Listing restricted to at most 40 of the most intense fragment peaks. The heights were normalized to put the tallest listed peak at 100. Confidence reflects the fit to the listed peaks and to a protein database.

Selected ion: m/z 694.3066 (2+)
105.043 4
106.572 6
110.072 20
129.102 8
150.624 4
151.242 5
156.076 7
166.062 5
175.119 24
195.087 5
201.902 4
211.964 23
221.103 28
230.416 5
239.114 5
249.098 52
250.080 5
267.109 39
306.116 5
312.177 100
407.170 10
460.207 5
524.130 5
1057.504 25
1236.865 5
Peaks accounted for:
110.072 → immonium H
175.119 → y1
195.087 → int(HG)
239.114 → a2
249.098 → b2-H2O
267.109 → b2
306.116 → b3-H2O
312.177 → y2
407.170 → b4-H2O
1057.504 → y9-CH4SO
Call: EHGTEFLM(+15.99)DHR - 0.90
Modified residues: oxidation on M8
Chemical formula: C58H86N18O20S
Theoretical neutral mass: 1386.5986 Da
Mass error: -0.0 ppm
Matched intensity: 70%
Protein's organism: Bacillus subtilis

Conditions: The material is from Bacillus subtilis subsp. subtilis str. 168. The sample: strain: 168. The enzyme used for digestion was trypsin. Mass spectrometer: Q Exactive.